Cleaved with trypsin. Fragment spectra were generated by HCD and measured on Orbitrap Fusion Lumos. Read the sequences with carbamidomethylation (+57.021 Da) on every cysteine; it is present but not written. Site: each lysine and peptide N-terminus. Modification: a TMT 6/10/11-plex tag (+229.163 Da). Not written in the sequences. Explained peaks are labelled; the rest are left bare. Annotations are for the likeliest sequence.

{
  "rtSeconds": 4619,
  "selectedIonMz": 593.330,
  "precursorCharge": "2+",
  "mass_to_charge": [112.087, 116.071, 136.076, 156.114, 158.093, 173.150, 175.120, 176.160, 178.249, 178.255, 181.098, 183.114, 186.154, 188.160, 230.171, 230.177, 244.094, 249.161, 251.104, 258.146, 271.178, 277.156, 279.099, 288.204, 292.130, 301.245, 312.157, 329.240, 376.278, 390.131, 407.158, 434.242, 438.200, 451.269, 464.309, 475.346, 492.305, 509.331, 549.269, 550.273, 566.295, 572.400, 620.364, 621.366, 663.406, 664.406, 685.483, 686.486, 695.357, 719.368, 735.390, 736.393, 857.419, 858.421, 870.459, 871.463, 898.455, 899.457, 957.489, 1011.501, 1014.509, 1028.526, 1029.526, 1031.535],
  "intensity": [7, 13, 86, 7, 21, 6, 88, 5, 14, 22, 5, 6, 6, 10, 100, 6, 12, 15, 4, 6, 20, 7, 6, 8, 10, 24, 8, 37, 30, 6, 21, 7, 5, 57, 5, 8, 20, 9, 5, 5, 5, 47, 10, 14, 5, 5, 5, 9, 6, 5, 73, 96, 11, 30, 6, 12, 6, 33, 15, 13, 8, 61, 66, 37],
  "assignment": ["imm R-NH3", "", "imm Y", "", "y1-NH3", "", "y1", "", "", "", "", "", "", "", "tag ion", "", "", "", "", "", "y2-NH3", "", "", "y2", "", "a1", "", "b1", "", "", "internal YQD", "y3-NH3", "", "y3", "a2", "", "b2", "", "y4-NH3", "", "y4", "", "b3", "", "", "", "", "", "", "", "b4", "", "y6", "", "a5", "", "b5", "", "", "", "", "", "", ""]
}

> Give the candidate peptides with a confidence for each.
{"VYQDYLR": "99%"}

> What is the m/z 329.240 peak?
The signal at m/z 329.240 corresponds to b1, namely the first residue (V), charge 1+.

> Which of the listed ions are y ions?
y1, y2, y3, y4 and y6.

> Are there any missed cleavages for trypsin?
None were missed.

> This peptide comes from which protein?
Threonine synthase (Dhaf_3053, B8G015), residues 402 to 408.